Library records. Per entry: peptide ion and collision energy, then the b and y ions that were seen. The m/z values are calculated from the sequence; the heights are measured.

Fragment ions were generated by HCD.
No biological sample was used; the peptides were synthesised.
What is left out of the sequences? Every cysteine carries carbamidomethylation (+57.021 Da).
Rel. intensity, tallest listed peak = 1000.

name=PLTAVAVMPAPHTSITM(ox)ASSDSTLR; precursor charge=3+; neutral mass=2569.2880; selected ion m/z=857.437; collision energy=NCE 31
#mz | Relative | Ion
175.119 | 170 | y1
211.144 | 782 | b2
288.203 | 37 | y2
296.158 | 27 | y5^2
312.192 | 606 | b3
383.229 | 902 | b4
476.283 | 370 | y4
482.297 | 446 | b5
553.334 | 432 | b6
591.310 | 71 | y5
652.403 | 199 | b7
678.342 | 104 | y6
761.862 | 94 | y14^2
765.374 | 163 | y7
783.443 | 89 | b8
810.388 | 936 | y15^2
836.411 | 223 | y8
894.433 | 1000 | y17^2
959.953 | 525 | y18^2
983.446 | 124 | y9
1009.488 | 239 | y19^2
1045.006 | 387 | y20^2
1084.494 | 266 | y10
1094.541 | 191 | y21^2
1130.059 | 129 | y22^2
1180.583 | 197 | y23^2
1197.578 | 62 | y11
1284.610 | 169 | y12
1385.658 | 223 | y13
1619.769 | 118 | y15
1690.807 | 56 | y16
1787.859 | 106 | y17

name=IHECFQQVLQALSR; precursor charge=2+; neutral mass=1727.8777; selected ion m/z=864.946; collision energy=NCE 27
#mz | Relative | Ion
175.119 | 147 | y1
251.150 | 771 | b2
262.151 | 167 | y2
375.235 | 103 | y3
380.193 | 438 | b3
446.272 | 201 | y4
540.224 | 87 | b4
574.331 | 140 | y5
687.292 | 122 | b5
687.415 | 204 | y6
786.483 | 181 | y7
808.404 | 989 | y13^2
815.350 | 101 | b6
914.542 | 191 | y8
943.409 | 52 | b7
1042.600 | 192 | y9
1155.562 | 112 | b9
1189.669 | 210 | y10
1283.620 | 52 | b10
1349.699 | 505 | y11
1478.742 | 1000 | y12

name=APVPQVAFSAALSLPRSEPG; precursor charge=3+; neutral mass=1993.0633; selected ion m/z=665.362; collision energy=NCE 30
#mz | Relative | Ion
169.097 | 228 | b2
173.092 | 495 | y2
268.166 | 176 | b3
365.218 | 67 | b4
592.345 | 108 | b6
642.321 | 1000 | y6
663.382 | 84 | b7
755.405 | 198 | y7
810.451 | 66 | b8
842.437 | 705 | y8
897.483 | 87 | b9
911.497 | 99 | b18^2
955.521 | 178 | y9
968.520 | 205 | b10
1026.558 | 87 | y10
1039.557 | 196 | b11

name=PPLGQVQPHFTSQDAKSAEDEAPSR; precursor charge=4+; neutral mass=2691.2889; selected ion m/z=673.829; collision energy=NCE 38
#mz | Relative | Ion
175.119 | 230 | y1
195.113 | 84 | b2
359.204 | 297 | y3
430.241 | 493 | y4
477.761 | 310 | b9^2
493.277 | 279 | b5
545.262 | 122 | y10^2
551.296 | 123 | b10^2
559.283 | 610 | y5
580.781 | 113 | y11^2
592.345 | 176 | b6
601.819 | 111 | b11^2
606.976 | 61 | b17^3
638.294 | 81 | y12^2
645.336 | 66 | b12^2
720.404 | 428 | b7
766.878 | 318 | b14^2
795.707 | 61 | y22^3
796.363 | 171 | y15^2
802.397 | 135 | b15^2
803.353 | 419 | y7
833.402 | 62 | y23^3
869.898 | 126 | y16^2
874.390 | 506 | y8
954.516 | 115 | b9
961.422 | 1000 | y9
986.953 | 219 | y18^2
1089.517 | 156 | y10
1160.554 | 78 | y11
1275.581 | 72 | y12

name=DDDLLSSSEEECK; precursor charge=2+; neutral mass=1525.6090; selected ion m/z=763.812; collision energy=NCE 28
#mz | Relative | Ion
147.113 | 50 | y1
231.061 | 122 | b2
307.143 | 137 | y2
346.088 | 876 | b3
436.186 | 60 | y3
459.172 | 424 | b4
534.729 | 8 | y9^2
565.229 | 67 | y4
572.256 | 111 | b5
659.288 | 33 | b6
694.271 | 53 | y5
781.303 | 149 | y6
868.335 | 281 | y7
955.367 | 1000 | y8
1068.451 | 428 | y9
1181.535 | 48 | y10
1296.562 | 11 | y11

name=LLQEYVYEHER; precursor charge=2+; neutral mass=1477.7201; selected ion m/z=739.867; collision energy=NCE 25
#mz | Relative | Ion
175.119 | 86 | y1
227.175 | 230 | b2
304.162 | 122 | y2
355.234 | 293 | b3
367.167 | 14 | y5^2
441.220 | 222 | y3
484.277 | 252 | b4
498.233 | 32 | y7^2
562.754 | 28 | y8^2
570.263 | 260 | y4
626.783 | 1000 | y9^2
647.340 | 165 | b5
683.325 | 428 | y10^2
733.326 | 889 | y5
746.408 | 117 | b6
832.395 | 599 | y6
909.472 | 37 | b7
995.458 | 703 | y7
1038.514 | 25 | b8
1124.501 | 695 | y8
1175.573 | 37 | b9
1252.559 | 443 | y9
1304.616 | 45 | b10
1365.643 | 17 | y10

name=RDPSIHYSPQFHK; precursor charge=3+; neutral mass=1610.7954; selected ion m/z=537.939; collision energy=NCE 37
#mz | Relative | Ion
147.113 | 111 | y1
272.135 | 387 | b2
284.172 | 250 | y2
328.679 | 15 | y5^2
353.685 | 489 | b6^2
369.188 | 22 | b3
372.195 | 5 | y6^2
431.240 | 130 | y3
435.217 | 123 | b7^2
456.220 | 309 | b4
478.733 | 249 | b8^2
522.257 | 51 | y8^2
527.259 | 88 | b9^2
559.299 | 27 | y4
569.304 | 1000 | b5
578.799 | 7 | y9^2
591.289 | 167 | b10^2
622.315 | 5 | y10^2
656.352 | 217 | y5
664.823 | 16 | b11^2
670.841 | 8 | y11^2
706.363 | 193 | b6
733.352 | 19 | b12^2
743.383 | 153 | y6
869.426 | 42 | b7
906.447 | 116 | y7
956.458 | 63 | b8
1043.506 | 17 | y8
1181.570 | 12 | b10
1328.638 | 9 | b11

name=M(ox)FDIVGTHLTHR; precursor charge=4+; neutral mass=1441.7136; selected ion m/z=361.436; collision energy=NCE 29
#mz | Relative | Ion
156.593 | 6 | y2^2
175.119 | 256 | y1
207.116 | 5 | y3^2
221.794 | 10 | y5^3
255.477 | 7 | y6^3
263.658 | 11 | y4^2
274.484 | 22 | y7^3
295.111 | 446 | b2
307.507 | 14 | y8^3
312.178 | 100 | y2
332.188 | 735 | y5^2
382.712 | 133 | y6^2
410.138 | 782 | b3
411.222 | 1000 | y7^2
413.226 | 570 | y3
460.757 | 206 | y8^2
517.299 | 9 | y9^2
523.222 | 172 | b4
526.310 | 638 | y4
663.369 | 124 | y5
764.416 | 11 | y6
821.438 | 22 | y7

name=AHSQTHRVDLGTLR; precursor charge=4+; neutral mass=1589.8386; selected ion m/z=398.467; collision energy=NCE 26
#mz | Relative | Ion
144.605 | 3 | y2^2
175.119 | 133 | y1
195.129 | 59 | y3^2
209.103 | 352 | b2
223.640 | 7 | y4^2
273.472 | 31 | b7^3
280.182 | 5 | y5^2
288.203 | 280 | y2
296.135 | 34 | b3
306.495 | 4 | b8^3
331.654 | 4 | b6^2
344.837 | 1000 | b9^3
356.209 | 40 | y9^3
382.532 | 34 | b10^3
389.251 | 323 | y3
389.891 | 33 | y10^3
401.539 | 62 | b11^3
409.704 | 37 | b7^2
424.194 | 36 | b4
432.577 | 5 | y11^3
446.272 | 625 | y4
459.239 | 24 | b8^2
461.588 | 303 | y12^3
465.280 | 129 | y8^2
507.274 | 231 | y13^3
516.752 | 360 | b9^2
533.809 | 270 | y9^2
559.356 | 219 | y5
573.294 | 47 | b10^2
584.333 | 258 | y10^2
601.805 | 105 | b11^2
648.363 | 26 | y11^2
652.329 | 12 | b12^2
674.383 | 34 | y6
691.879 | 62 | y12^2
773.452 | 19 | y7

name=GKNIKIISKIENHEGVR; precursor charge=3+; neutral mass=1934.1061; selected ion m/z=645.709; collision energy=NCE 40
#mz | Relative | Ion
175.119 | 1000 | y1
186.124 | 161 | b2
274.187 | 48 | y2
299.159 | 68 | y5^2
300.167 | 103 | b3
331.209 | 249 | y3
356.180 | 61 | y6^2
413.251 | 61 | b4
460.251 | 169 | y4
477.244 | 47 | y8^2
541.346 | 41 | b5
597.310 | 126 | y5
711.353 | 173 | y6
840.396 | 253 | y7
953.480 | 176 | y8
1081.575 | 57 | y9
1168.607 | 130 | y10
1281.691 | 103 | y11

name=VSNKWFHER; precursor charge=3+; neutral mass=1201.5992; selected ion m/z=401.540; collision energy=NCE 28
#mz | Relative | Ion
175.119 | 131 | y1
187.108 | 58 | b2
221.114 | 46 | y3^2
294.648 | 15 | y4^2
301.151 | 2 | b3
304.162 | 111 | y2
308.166 | 2 | b5^2
387.688 | 44 | y5^2
441.220 | 264 | y3
450.230 | 3 | b7^2
451.735 | 257 | y6^2
508.757 | 199 | y7^2
514.751 | 37 | b8^2
552.273 | 1000 | y8^2
588.289 | 487 | y4
615.325 | 15 | b5
762.393 | 4 | b6
774.368 | 521 | y5
902.463 | 63 | y6
1016.506 | 2 | y7
1028.495 | 2 | b8

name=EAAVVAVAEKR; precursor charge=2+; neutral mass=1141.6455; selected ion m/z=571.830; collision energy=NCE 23
#mz | Relative | Ion
175.119 | 65 | y1
201.087 | 98 | b2
272.124 | 371 | b3
303.214 | 257 | y2
337.203 | 17 | y6^2
371.193 | 477 | b4
386.737 | 80 | y7^2
432.257 | 79 | y3
436.272 | 201 | y8^2
470.261 | 251 | b5
471.790 | 369 | y9^2
503.294 | 279 | y4
507.309 | 97 | y10^2
541.298 | 179 | b6
602.362 | 354 | y5
640.366 | 86 | b7
673.399 | 867 | y6
711.404 | 46 | b8
772.468 | 1000 | y7
840.446 | 107 | b9
871.536 | 206 | y8
942.573 | 113 | y9

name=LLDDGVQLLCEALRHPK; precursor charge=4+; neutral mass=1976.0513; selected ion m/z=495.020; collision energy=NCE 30
#mz | Relative | Ion
147.113 | 34 | y1
191.116 | 50 | y3^2
227.175 | 148 | b2
244.166 | 167 | y2
342.202 | 38 | b3
375.206 | 65 | y9^3
412.901 | 38 | y10^3
425.748 | 33 | y7^2
455.587 | 43 | y11^3
457.229 | 33 | b4
488.610 | 33 | y12^3
505.764 | 483 | y8^2
514.251 | 340 | b5
562.306 | 692 | y9^2
613.319 | 133 | b6
618.848 | 1000 | y10^2
650.410 | 30 | y5
682.877 | 724 | y11^2
721.447 | 28 | y6
732.411 | 30 | y12^2
741.378 | 116 | b7
760.922 | 75 | y13^2
818.435 | 31 | y14^2
875.949 | 32 | y15^2